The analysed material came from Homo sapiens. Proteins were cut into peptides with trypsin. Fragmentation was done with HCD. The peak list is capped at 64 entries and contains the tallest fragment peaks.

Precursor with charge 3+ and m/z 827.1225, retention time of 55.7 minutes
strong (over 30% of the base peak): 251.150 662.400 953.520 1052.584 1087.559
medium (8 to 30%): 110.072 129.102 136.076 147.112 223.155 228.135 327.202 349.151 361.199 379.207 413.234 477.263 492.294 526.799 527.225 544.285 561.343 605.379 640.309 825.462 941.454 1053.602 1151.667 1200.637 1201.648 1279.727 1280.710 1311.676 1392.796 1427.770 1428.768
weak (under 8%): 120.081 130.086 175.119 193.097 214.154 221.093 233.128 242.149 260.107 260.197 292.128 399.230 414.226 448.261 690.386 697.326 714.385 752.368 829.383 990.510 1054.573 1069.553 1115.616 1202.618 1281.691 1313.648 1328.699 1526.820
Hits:
1. HLQLLGYQVVQIPYHEIGMLK (almost certain)
Modifications: none; Chemical formula: C116H183N29O29S; Mass error: -0.0 ppm; Matched intensity: 89%; Bonds covered: 18 of 20; Protein match: FAST kinase domain-containing protein 3, mitochondrial (FASTKD3, Q14CZ7); Location: 618-638; Taxon: Homo sapiens; Observed mass: 2478.346 Da
Annotation: 147.112 = y1+; 260.197 = y2+; 448.261 = y4+; 561.343 = y5+; 690.386 = y6+; 414.226 = y7++; 990.510 = y8+; 1087.559 = y9+; 544.285 = y9++; 1200.637 = y10+; 1328.699 = y11+; 1427.770 = y12+; 714.385 = y12++; 1526.820 = y13+; 251.150 = b2+; 379.207 = b3+; 492.294 = b4+; 605.379 = b5+; 662.400 = b6+; 825.462 = b7+; 413.234 = b7++; 953.520 = b8+; 477.263 = b8++; 1052.584 = b9+; 526.799 = b9++; 1151.667 = b10+; 1279.727 = b11+; 1392.796 = b12+; 129.102 = y1-H2O+; 130.086 = y1-NH3+; 1069.553 = y9-H2O+; 1311.676 = y11-NH3+; 361.199 = b3-H2O+; 223.155 = a2+; 193.097 = internal GY-CO; 214.154 = internal LQ-CO; 221.093 = internal GY; 228.135 = internal QV; 242.149 = internal LQ; 292.128 = internal YQ; 327.202 = internal QVV; 349.151 = internal GYQ; 527.225 = internal PYHE; 640.309 = internal PYHEI; 697.326 = internal PYHEIG; 110.072 = Imm-H; 136.076 = Imm-Y; 1201.648 = y10+ isotope; 1428.768 = y12+ isotope